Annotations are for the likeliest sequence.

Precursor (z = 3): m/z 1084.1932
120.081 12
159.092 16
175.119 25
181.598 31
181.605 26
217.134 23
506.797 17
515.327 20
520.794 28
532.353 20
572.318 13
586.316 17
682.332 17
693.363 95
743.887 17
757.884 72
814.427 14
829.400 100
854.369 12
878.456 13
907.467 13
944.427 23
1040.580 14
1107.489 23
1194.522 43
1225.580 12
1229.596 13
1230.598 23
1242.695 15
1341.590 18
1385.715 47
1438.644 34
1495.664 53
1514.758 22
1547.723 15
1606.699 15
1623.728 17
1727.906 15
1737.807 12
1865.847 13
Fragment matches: 175.12 (y_1); 682.33 (y_5); 829.40 (y_6); 944.43 (y_7); 1107.49 (y_8); 1194.52 (y_9); 1341.59 (y_10); 1438.64 (y_11); 1495.66 (y_12); 1623.73 (y_13); 1865.85 (y_15); 532.35 (b_2); 1040.58 (b_7); 520.79 (b_7^2); 586.32 (b_8^2); 1385.72 (b_10); 693.36 (b_10^2); 1514.76 (b_11); 757.88 (b_11^2); 814.43 (b_12^2); 878.46 (b_13^2); 1606.70 (y_13-NH3); 515.33 (b_2-NH3); 120.08 (Imm-F); 159.09 (Imm-W)
Sequences that fit:
1) [TMTpro]-ARPPGQEMVDELQGPFSYDFSYWAR, firm, 99%
PTMs: a TMTpro tag on the N-terminus
Molecular formula: C142[13C]7H213N35[15N]2O43S
Monoisotopic mass: 3249.5514 Da
Mass error: +2.0 ppm
Intensity explained: 75%
Backbone bonds with an ion: 15 of 24
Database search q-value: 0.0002
Taxon: Mus musculus
Precursor neutral mass: 3249.558 Da
Order not fixed by the main ion series: A1-R2, P3-E7, V9-D10, S21-A24

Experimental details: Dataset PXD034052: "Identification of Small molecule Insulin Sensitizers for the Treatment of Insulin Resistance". This sample is of Mus musculus origin. The sample: multiplex: pooled TMTpro-16plex channels of mixed experimental conditions. Protease: trypsin. Instrument: Orbitrap Eclipse, HCD.